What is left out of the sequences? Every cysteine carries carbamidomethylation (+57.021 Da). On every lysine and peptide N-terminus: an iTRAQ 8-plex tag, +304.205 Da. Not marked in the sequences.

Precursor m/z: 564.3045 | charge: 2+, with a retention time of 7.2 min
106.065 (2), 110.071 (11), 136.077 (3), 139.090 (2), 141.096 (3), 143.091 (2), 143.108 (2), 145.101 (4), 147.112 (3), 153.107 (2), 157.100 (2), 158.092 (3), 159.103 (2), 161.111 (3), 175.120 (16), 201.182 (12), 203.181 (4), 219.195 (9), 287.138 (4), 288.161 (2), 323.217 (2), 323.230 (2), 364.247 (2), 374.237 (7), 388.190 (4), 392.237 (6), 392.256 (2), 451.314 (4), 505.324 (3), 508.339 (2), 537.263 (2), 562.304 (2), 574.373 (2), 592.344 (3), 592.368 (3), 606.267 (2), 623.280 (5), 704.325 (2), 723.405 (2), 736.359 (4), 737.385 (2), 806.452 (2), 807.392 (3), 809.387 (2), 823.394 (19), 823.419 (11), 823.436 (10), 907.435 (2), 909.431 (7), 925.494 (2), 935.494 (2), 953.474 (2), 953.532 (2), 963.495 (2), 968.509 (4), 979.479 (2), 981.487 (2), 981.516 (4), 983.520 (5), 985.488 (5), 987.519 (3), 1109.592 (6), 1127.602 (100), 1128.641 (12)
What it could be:
* SISMTER - 98%
Intensity explained: 45%
Bonds covered: 5 of 6
Assigned peaks:
m/z 158.092: y1-NH3
m/z 175.120: y1
m/z 287.138: y2-NH3
m/z 364.247: a1
m/z 388.190: y3-NH3
m/z 392.237: b1
m/z 505.324: b2
m/z 592.368: b3
m/z 606.267: y5-NH3
m/z 623.280: y5
m/z 723.405: b4
m/z 736.359: y6
m/z 806.452: b5-H2O
m/z 925.494: a6
m/z 935.494: b6-H2O
m/z 953.474: b6
m/z 1127.602: precursor

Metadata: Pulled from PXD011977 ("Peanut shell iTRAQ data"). Biological source: Arachis hypogaea. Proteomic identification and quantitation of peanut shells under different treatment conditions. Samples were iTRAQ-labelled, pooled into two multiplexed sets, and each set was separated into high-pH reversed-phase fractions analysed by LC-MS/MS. Experimental condition: run type: fraction series; material: shell; extract: high-pH reversed-phase peptide fraction; itraq channels: mixed treatment conditions. Proteolysis was carried out with trypsin. The instrument in this experiment was TripleTOF 5600.